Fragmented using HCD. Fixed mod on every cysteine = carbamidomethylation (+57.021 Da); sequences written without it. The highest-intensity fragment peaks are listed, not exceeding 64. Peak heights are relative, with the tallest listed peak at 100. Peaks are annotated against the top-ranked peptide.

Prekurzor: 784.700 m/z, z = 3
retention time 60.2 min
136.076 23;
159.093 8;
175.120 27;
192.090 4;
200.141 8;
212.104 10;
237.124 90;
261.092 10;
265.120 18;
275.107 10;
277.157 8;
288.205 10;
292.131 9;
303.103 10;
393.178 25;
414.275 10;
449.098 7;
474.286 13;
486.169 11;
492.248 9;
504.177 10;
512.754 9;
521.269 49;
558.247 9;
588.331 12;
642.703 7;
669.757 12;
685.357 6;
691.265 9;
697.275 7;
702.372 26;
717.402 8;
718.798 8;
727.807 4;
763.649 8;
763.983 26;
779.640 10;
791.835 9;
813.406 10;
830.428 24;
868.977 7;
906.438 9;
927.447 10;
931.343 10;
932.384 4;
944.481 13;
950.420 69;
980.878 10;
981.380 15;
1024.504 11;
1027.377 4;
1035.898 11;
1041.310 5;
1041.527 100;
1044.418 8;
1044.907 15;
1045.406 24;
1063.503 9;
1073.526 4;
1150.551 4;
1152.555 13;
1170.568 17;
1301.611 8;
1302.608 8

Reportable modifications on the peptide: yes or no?
Yes, it bears oxidation on M9.

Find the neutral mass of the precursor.
That works out to 2351.078 Da: (m/z − 1.00728) × 3.

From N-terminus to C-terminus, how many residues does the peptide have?
Peptide length = 18 residues.

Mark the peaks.
175.120 y1 | 288.205 y2 | 474.286 y3 | 588.331 y4 | 702.372 y5 | 830.428 y6 | 944.481 y7 | 1041.527 y8 | 521.269 y8++ | 1170.568 y9 | 813.406 y6-NH3 | 927.447 y7-NH3 | 1024.504 y8-NH3 | 512.754 y8-NH3++ | 1152.555 y9-H2O | 393.178 internal TYQ | 492.248 internal TYQV | 136.076 Imm-Y | 159.093 Imm-W

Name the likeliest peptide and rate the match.
RTYQVCQVM(+15.99)EPNQNNWLR
How sure: strong, 90%

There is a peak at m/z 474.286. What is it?
It is y3 at m/z 474.286: the last 3 residues (WLR), charge 1+.

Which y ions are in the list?
y1, y2, y3, y4, y5, y6, y7, y8 and y9.

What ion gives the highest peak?
The peak at m/z 1041.527 comes from y8, that is, the last 8 residues (PNQNNWLR), charge 1+.